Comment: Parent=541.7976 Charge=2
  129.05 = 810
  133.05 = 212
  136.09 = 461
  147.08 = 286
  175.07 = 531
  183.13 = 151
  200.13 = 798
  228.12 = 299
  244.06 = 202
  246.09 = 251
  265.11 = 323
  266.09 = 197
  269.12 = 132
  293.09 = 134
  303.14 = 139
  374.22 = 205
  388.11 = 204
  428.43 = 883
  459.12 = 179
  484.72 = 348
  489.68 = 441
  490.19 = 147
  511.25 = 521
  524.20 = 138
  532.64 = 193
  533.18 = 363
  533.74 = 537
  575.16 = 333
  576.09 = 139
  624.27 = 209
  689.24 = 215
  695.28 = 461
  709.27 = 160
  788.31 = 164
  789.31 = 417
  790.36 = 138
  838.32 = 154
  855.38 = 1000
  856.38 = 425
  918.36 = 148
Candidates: {"NLC(cam)AIHAKR": "very high"}
Mass error: -0.8 ppm; Matched intensity: 56%; Cleavage: one end was not made by the enzyme
Fragment assignments:
y1 175.07
y2 303.14
y3 374.22
y4 511.25
y5 624.27
y6 695.28
y7 855.38
y7++ 428.43
y8++ 484.72
b2 228.12
b3 388.11
b4 459.12
b6 709.27
y7-NH3 838.32
a2 200.13
precursor-H2O++ 532.64
precursor-NH3++ 533.74
y7 isotope 856.38

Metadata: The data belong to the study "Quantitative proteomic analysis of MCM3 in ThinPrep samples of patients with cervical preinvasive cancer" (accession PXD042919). The sample was obtained from Homo sapiens. Protein digestion was performed with trypsin. Fragment tolerance: 0.5 m/z.